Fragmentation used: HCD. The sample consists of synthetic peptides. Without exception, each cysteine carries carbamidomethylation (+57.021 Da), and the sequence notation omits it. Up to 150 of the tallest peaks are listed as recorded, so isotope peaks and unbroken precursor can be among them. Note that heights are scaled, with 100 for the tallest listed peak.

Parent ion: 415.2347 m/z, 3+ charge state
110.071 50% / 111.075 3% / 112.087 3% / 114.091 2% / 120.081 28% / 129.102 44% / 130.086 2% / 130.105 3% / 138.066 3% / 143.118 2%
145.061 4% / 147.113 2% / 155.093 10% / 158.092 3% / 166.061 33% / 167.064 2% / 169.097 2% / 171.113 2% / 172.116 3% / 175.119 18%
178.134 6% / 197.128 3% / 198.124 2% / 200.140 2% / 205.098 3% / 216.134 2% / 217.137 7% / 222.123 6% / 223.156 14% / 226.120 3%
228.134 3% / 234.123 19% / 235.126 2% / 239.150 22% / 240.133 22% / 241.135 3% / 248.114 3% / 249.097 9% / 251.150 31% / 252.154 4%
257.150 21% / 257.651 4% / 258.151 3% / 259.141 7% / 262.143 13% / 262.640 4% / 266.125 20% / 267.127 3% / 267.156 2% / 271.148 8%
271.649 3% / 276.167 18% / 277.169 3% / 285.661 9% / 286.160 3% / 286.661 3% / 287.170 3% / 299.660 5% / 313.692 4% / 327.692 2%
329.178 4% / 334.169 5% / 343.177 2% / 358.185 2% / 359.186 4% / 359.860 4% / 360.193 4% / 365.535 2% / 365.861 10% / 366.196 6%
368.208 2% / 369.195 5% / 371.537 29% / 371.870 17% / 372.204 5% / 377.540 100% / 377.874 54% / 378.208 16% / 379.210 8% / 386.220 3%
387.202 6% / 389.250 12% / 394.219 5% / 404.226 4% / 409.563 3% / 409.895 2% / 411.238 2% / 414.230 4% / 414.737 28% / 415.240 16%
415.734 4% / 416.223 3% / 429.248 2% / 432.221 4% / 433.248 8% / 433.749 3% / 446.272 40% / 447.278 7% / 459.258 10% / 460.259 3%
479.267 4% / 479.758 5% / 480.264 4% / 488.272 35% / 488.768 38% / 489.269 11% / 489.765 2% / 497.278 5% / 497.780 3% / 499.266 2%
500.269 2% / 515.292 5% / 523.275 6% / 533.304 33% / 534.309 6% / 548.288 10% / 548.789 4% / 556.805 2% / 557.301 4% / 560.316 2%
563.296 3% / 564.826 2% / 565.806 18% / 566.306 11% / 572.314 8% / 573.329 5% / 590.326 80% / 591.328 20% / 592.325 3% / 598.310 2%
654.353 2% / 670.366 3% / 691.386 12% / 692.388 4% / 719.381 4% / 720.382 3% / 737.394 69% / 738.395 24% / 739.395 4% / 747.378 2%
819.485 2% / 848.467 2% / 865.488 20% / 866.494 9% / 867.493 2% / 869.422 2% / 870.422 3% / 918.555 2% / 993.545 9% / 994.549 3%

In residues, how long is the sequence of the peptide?
Peptide length = 11 residues.

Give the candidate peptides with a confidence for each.
IHQKFGSGLTR
ID confidence: 99%
Alternative assignments: none found

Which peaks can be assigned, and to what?
110.07 -> immonium H, 111.08 -> immonium H 13C, 112.09 -> immonium R-NH3, 120.08 -> immonium F, 143.12 -> int(GL-CO), 145.06 -> int(GS), 158.09 -> y1-NH3, 171.11 -> int(GL), 175.12 -> y1, 205.10 -> int(FG), 223.16 -> a2, 251.15 -> b2, 252.15 -> b2 13C, 259.14 -> y2-NH3, 266.13 -> int(HQ), 267.13 -> int(HQ) 13C, 267.16 -> y5^2+, 276.17 -> y2, 277.17 -> y2 13C, 327.69 -> b5^2+, 377.54 -> y10^3+, 377.87 -> y10^3+ 13C, 378.21 -> y10^3+ 13C2, 389.25 -> y3, 394.22 -> int(HQK), 404.23 -> int(QKF), 409.56 -> p-NH3^3+, 409.90 -> p-NH3^3+ 13C, 429.25 -> y4-NH3, 433.25 -> y8^2+, 433.75 -> y8^2+ 13C, 446.27 -> y4, 447.28 -> y4 13C, 488.27 -> y9-H2O^2+, 488.77 -> y9-NH3^2+, 489.27 -> y9-NH3^2+ 13C, 497.28 -> y9^2+, 497.78 -> y9^2+ 13C, 515.29 -> y5-H2O, 533.30 -> y5, 534.31 -> y5 13C, 556.81 -> y10-H2O^2+, 565.81 -> y10^2+, 566.31 -> y10^2+ 13C, 572.31 -> y6-H2O, 590.33 -> y6, 591.33 -> y6 13C, 719.38 -> y7-H2O, 720.38 -> y7-H2O 13C, 737.39 -> y7, 738.40 -> y7 13C, 739.40 -> y7 13C2, 848.47 -> y8-NH3, 865.49 -> y8, 866.49 -> y8 13C, 867.49 -> y8 13C2, 993.55 -> y9, 994.55 -> y9 13C